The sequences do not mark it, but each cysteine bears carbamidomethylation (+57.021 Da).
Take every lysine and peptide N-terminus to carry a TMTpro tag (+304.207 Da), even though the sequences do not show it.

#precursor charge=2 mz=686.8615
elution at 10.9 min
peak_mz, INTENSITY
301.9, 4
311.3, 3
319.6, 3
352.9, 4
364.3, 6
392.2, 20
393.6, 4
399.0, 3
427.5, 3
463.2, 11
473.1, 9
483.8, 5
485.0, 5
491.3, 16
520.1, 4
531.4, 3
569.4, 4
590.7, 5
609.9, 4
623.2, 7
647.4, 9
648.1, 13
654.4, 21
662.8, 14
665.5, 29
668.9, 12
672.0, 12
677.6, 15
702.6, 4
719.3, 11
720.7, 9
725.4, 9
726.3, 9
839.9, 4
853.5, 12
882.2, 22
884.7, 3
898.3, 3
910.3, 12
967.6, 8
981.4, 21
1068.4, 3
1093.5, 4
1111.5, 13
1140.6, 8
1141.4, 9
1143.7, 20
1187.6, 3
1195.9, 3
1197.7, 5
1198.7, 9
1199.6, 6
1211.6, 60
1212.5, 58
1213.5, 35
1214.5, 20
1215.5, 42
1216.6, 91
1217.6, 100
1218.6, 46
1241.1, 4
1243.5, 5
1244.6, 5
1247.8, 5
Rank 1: SVYAGAGGSGSR
Match confidence: 0.99
Elemental formula: C51[13C]7H94N16[15N]2O20
Calculated monoisotopic mass: 1371.7067 Da
Precursor error: +1.2 ppm
Explained intensity: 26%
Bond coverage: 9 of 11
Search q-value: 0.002
Protein: Keratin, type I cytoskeletal 18 (Krt18, P05784)
Residues: 35-46
Species: Mus musculus
Cleavage: one end was not made by the enzyme
Stretches of unproven order: G5-A6, S9-G10
Annotated peaks:
a1	364.3
b1	392.2
y5	463.2
b2-H2O	473.1
b2	491.3
y6	520.1
y8	648.1
b3	654.4
parent-H2O^2	677.6
y9	719.3
b4	725.4
b6	853.5
y10	882.2
b7	910.3
b8	967.6
y11	981.4
b10-H2O	1093.5
b10	1111.5
b11	1198.7
b11 isotope	1199.6

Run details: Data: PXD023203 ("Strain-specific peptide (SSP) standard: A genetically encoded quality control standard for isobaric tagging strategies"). Organism(s): Mus musculus. Sample conditions: material: liver; mixed channels: liver from 8 mouse strains (129S1/SvImJ, A/J, C57BL/6J, CAST/EiJ, NOD/ShiLtJ, NZO/HlLtJ, PWK/PhJ, WSB/EiJ). Digestion of the proteins employed trypsin. Acquired on Orbitrap Eclipse with CID. Fragment masses are of low resolution, good to about 0.5 m/z.